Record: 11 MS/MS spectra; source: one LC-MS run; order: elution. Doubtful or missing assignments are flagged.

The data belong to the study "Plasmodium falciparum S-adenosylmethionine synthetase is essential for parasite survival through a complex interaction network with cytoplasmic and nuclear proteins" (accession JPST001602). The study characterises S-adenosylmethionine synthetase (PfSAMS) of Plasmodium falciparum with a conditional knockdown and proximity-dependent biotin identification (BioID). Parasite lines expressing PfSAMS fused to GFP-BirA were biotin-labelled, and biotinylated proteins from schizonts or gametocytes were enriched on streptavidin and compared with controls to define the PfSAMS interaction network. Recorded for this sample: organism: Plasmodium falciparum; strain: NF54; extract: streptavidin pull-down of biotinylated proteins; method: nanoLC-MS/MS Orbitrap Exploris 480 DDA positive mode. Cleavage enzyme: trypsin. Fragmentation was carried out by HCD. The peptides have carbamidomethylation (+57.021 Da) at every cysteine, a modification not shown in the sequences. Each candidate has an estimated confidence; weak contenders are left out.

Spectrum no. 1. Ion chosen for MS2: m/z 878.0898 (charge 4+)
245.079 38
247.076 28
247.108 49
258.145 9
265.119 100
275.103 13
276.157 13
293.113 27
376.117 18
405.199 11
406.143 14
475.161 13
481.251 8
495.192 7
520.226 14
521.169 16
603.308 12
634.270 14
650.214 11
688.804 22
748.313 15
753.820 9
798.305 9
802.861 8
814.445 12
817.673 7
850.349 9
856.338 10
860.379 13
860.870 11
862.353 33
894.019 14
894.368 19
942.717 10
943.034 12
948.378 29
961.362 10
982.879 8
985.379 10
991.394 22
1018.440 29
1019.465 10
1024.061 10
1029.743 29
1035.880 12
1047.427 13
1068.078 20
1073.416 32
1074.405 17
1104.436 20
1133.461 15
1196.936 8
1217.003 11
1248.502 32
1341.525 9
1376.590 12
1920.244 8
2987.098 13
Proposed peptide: no confident match
Observed mass: 3508.330 Da

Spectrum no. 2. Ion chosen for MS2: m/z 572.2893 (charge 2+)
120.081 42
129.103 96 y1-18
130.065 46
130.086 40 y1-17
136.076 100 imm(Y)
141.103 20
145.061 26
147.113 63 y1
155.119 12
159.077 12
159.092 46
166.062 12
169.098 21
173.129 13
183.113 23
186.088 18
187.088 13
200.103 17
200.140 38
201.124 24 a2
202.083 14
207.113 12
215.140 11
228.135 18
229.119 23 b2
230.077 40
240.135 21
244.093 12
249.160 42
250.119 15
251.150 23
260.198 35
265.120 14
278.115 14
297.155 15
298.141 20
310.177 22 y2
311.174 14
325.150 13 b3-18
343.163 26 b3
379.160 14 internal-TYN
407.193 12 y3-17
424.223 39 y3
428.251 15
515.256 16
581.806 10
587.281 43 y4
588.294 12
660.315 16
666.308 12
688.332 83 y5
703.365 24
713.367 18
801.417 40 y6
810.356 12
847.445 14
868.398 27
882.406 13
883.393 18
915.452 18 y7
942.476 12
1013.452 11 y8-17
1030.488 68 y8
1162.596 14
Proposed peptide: LN(+0.98)NITYNYK
Chance of being right: 95%
Mods: deamidation on N2; Precursor mass error: +2.8 ppm; Share of listed intensity explained: 45%; Observed mass: 1142.564 Da

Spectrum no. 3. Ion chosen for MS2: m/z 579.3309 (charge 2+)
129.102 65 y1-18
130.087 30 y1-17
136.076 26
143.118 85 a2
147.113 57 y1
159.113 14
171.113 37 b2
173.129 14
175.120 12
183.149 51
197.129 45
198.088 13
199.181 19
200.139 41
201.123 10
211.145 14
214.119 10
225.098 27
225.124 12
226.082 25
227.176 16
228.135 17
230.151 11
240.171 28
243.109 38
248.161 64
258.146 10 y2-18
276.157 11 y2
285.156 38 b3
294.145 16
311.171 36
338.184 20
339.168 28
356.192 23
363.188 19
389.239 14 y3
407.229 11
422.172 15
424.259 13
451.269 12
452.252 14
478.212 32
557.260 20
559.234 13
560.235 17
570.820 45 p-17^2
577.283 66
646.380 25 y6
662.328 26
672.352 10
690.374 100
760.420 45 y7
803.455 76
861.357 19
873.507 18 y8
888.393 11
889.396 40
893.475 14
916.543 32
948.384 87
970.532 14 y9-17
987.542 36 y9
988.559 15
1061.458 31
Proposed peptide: AVNLNGSIIEK
Chance of being right: 99%
Mods: none; Precursor mass error: +1.8 ppm; Share of listed intensity explained: 29%; Observed mass: 1156.647 Da

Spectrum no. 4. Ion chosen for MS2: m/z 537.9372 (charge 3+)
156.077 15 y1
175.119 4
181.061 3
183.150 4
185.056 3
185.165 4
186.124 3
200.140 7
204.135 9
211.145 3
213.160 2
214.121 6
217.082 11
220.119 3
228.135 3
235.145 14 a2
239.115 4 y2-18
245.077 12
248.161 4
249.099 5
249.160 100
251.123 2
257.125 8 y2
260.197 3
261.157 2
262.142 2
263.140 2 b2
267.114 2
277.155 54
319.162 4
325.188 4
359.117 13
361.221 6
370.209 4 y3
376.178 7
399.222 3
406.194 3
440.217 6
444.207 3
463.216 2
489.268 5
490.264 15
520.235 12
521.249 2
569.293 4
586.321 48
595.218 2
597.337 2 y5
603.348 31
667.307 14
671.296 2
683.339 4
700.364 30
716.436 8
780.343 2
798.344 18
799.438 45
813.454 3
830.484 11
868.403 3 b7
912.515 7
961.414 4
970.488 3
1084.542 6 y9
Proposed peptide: YVQHPENFNILTH
Chance of being right: 85%
Competing matches: anything else (prob. 15%)
Mods: none; Precursor mass error: +3.5 ppm; Share of listed intensity explained: 9%; Observed mass: 1610.790 Da

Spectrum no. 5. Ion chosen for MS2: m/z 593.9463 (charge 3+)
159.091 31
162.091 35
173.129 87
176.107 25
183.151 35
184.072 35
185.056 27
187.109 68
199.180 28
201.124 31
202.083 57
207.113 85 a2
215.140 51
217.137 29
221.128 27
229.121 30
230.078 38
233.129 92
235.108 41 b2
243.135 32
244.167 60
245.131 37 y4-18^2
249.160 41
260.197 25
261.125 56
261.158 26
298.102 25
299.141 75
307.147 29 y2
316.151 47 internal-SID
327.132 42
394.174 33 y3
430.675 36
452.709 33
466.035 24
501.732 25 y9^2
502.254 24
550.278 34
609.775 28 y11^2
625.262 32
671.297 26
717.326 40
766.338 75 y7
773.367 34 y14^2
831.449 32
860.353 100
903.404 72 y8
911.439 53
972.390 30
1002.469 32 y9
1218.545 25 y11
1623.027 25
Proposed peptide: FSIDVTDVHGDSISCK
Chance of being right: 90%
Mods: only the fixed ones; Precursor mass error: +1.4 ppm; Share of listed intensity explained: 26%; Observed mass: 1778.817 Da

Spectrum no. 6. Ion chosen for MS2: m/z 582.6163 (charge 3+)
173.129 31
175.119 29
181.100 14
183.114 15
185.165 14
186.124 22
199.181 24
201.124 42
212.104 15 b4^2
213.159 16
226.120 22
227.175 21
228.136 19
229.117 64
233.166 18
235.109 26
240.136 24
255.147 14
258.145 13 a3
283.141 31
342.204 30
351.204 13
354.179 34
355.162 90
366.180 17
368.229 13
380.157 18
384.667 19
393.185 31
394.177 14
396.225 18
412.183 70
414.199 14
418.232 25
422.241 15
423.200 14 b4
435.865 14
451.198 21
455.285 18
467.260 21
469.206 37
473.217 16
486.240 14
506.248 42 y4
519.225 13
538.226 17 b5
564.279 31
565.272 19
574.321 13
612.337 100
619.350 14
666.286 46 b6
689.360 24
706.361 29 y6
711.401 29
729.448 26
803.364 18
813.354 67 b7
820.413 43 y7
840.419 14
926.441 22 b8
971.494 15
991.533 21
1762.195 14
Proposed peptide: N(+0.98)GLHDQFLNSITEEK
Chance of being right: 95%
Mods: deamidation on N1; Precursor mass error: +0.2 ppm; Share of listed intensity explained: 18%; Observed mass: 1744.827 Da

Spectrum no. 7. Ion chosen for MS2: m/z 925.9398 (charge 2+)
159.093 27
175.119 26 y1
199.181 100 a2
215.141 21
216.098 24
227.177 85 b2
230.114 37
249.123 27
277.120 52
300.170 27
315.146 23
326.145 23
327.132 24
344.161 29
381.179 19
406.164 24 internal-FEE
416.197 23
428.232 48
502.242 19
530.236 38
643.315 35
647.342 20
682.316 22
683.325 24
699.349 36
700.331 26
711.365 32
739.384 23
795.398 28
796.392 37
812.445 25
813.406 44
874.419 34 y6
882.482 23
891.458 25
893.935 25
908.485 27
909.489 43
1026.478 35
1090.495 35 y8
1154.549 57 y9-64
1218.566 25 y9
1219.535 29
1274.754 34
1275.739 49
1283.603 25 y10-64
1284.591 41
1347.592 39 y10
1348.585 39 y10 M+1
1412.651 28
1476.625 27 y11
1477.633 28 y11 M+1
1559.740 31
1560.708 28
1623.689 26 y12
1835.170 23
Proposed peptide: ILFEEQSEYFEM(+15.99)LR picked at isotope +1
Chance of being right: 98%
Mods: oxidation on M12; Share of listed intensity explained: 31%; Observed mass: 1849.865 Da (M+1 peak)

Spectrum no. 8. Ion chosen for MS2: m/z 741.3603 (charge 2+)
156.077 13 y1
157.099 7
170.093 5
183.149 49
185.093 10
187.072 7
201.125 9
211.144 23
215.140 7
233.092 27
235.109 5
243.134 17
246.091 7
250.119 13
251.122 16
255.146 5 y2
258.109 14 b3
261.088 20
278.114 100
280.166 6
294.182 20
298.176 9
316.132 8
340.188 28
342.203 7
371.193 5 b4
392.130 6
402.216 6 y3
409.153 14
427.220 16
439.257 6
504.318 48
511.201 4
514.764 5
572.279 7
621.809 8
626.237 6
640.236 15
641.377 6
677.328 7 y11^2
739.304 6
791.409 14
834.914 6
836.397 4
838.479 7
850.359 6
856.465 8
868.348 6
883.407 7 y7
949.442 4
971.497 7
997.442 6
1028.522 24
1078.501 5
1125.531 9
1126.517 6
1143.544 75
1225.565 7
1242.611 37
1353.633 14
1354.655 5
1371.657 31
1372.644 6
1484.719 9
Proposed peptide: AGELEVFNGYFVH
Chance of being right: 90%
Mods: none; Precursor mass error: +5.0 ppm; Share of listed intensity explained: 6%; Observed mass: 1480.706 Da

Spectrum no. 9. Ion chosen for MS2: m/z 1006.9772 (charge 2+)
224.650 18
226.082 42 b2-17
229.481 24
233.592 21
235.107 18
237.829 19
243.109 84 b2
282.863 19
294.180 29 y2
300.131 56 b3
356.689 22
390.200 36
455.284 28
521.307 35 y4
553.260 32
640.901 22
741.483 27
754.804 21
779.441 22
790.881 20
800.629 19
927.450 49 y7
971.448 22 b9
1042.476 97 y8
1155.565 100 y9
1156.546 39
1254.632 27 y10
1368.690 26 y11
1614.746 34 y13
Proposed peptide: NQGVDMNVLN(+0.98)NYENLFK
Chance of being right: 90%
Competing matches: NQGVDMNVLNN(+0.98)YENLFK (prob. 5%)
The site of the modification is ambiguous.
Mods: deamidation on N10; Precursor mass error: +4.4 ppm; Share of listed intensity explained: 60%; Observed mass: 2011.940 Da

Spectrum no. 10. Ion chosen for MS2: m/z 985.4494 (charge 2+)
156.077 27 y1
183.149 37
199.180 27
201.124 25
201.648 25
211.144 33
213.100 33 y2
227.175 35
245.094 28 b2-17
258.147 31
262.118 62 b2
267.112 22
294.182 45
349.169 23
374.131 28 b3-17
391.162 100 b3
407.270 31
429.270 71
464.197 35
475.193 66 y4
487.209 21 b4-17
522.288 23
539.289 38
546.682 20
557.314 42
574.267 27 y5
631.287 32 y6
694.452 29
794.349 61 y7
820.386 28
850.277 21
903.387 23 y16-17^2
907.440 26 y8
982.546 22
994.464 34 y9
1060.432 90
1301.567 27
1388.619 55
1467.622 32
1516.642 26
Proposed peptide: FNEIEEDVSIYGVFDGH
Chance of being right: 99%
Mods: none; Precursor mass error: +5.1 ppm; Share of listed intensity explained: 39%; Observed mass: 1968.884 Da

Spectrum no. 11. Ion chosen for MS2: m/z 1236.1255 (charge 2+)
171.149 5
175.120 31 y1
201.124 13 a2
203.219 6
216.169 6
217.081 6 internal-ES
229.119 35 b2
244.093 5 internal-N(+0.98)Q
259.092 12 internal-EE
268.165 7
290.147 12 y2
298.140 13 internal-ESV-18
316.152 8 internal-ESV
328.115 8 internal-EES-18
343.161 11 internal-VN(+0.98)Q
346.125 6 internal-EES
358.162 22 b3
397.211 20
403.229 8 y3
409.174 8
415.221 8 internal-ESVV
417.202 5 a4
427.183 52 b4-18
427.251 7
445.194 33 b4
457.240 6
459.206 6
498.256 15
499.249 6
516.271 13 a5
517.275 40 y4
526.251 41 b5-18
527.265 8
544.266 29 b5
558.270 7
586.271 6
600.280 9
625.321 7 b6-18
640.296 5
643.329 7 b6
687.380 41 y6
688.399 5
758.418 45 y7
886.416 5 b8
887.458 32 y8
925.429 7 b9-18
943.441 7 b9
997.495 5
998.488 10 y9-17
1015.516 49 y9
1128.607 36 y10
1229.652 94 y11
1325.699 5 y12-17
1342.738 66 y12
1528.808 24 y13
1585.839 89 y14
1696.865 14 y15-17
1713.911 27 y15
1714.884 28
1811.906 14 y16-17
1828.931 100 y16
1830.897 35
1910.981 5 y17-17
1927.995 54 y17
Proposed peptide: VEESVVN(+0.98)QGWITLQEAGINLDR
Chance of being right: 75%
Competing matches: VEESVVNQ(+0.98)GWITLQEAGINLDR (prob. 25%)
The site of the modification is ambiguous.
Observed mass: 2470.236 Da